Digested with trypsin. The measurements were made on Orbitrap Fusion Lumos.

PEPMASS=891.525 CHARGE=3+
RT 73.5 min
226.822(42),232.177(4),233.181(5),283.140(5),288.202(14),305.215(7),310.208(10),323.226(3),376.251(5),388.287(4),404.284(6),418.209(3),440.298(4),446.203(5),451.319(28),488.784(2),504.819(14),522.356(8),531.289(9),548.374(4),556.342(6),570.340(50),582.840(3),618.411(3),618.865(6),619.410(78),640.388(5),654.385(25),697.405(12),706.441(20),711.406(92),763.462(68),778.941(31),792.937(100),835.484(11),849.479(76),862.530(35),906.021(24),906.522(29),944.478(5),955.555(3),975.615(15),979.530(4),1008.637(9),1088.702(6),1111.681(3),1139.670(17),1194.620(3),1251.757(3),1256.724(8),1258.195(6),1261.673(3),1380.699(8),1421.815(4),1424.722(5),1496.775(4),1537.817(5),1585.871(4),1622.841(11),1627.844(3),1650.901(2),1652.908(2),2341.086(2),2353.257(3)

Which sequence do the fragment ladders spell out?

The precursor ion at m/z 891.525 carries charge 3+, so its neutral mass is 2671.553 Da.

The y-ion series, read from the C-terminus, with a start of 19.018 (water plus a proton):
y1 451.319: +432.301 = K(+304.21)
y2 522.356: +71.037 = A
y3 619.410: +97.054 = P
y4 706.441: +87.031 = S
y5 763.462: +57.021 = G
y6 862.530: +99.068 = V
y7 975.615: +113.085 = L/I
y8 1088.702: +113.087 = L/I
y9 1251.757: +163.055 = Y
MH+ minus the last y ion: 1420.80 = a gap, left open

From the N-terminus, the b series, with one proton (1.007) as its origin:
b1 376.251: +375.244 = A with the terminal +304.21
b? 1008.637: +632.386 = a gap, left open
b? 1139.670: +131.033 = M
b? 1421.815: +282.145 = a gap, left open

Together the steps give (tmtpro)-A[gap 632.386]M[gap 282.145]YLLVGSPAK(tmtpro), with each open stretch written as its mass. Read L as L or I.

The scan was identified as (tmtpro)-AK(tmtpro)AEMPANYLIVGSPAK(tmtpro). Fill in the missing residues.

Gap 632.386 -> K(tmtpro)AE (632.382)
Gap 282.145 -> PAN (282.133)
Total: 2671.555 Da calculated, 2671.553 Da from the precursor.

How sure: 0.99
Peak annotations: 792.937 [b9²⁺], 711.406 [b8²⁺], 619.410 [y3], 849.479 [b10²⁺], 763.462 [y5], 570.340 [b5²⁺], 862.530 [y6], 906.522 [b11²⁺ iso1], 451.319 [y1], 654.385 [b7²⁺], 906.021 [b11²⁺], 706.441 [y4], 1139.670 [b5], 975.615 [y7], 504.819 [b4²⁺], 310.208 [y3²⁺], 1008.637 [b4], 522.356 [y2], 305.215 [intact tag], 618.865 [b6²⁺], 1088.702 [y8], 446.203 [internal PANY], 376.251 [b1], 283.140 [internal PAN], 440.298 [b3²⁺], 1421.815 [b8], 955.555 [b12²⁺], 1111.681 [a5], 1251.757 [y9]
Probable co-eluting peptide: (tmtpro)-VWHILQGDQDLR [z=2] - 288.202 [y2], 531.289 [y4], 944.478 [y8], 1194.620 [y10], 1380.699 [y11], 1496.775 [b10]